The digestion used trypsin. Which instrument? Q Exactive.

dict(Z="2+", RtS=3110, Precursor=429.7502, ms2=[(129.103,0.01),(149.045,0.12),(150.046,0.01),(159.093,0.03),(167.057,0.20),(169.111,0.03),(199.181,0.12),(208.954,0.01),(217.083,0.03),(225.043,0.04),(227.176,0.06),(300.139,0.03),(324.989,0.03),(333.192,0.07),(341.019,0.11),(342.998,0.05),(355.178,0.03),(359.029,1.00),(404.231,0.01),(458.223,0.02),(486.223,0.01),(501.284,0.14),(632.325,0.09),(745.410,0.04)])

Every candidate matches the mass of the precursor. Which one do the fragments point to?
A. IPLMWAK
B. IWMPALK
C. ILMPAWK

The answer is C, ILMPAWK. In terms of matched b and y ions, the counts are 2 for A, 1 for B and 6 for C.

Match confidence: confident
Explained peaks: 129.103 [y1-H2O], 159.093 [immonium W], 199.181 [a2], 227.176 [b2], 300.139 [internal-MPA], 333.192 [y2], 355.178 [internal-PAW], 404.231 [y3], 501.284 [y4], 632.325 [y5], 745.410 [y6]